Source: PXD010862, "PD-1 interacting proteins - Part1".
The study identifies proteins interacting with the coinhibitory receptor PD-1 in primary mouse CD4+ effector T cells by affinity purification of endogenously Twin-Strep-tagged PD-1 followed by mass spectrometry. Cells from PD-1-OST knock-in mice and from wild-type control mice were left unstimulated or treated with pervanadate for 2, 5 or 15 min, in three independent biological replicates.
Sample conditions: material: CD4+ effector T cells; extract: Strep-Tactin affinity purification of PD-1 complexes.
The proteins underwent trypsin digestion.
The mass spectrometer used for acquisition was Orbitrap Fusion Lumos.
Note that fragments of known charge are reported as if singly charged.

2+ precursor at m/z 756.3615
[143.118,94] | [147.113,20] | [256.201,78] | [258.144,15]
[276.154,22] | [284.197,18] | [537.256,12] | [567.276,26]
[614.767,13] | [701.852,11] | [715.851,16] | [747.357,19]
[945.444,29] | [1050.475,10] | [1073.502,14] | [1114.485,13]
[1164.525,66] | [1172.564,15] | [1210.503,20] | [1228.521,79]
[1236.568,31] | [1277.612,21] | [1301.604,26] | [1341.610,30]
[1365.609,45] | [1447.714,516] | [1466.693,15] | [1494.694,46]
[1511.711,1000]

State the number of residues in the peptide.
Length: 11 residues.

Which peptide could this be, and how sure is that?
[+57.0215]-ILNEM[+15.9949]RDQYEK, 85%; or another sequence or form, 15%

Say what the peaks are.
143.118 is a1 | 147.113 is y1 | 256.201 is a2 | 258.144 is y2-18 | 276.154 is y2 | 284.197 is b2 | 537.256 is b8^2+ | 567.276 is y4 | 614.767 is y9^2+ | 747.357 is parent-18^2+ | 945.444 is b7 | 1073.502 is b8 | 1114.485 is y8 | 1164.525 is y9-64 | 1172.564 is b9-64 | 1228.521 is y9 | 1236.568 is b9 | 1277.612 is y10-64 | 1301.604 is b10-64 | 1341.610 is y10 | 1365.609 is b10 | 1511.711 is parent

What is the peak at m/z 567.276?
m/z 567.276, ion y4, the last 4 residues (QYEK), charge 1+.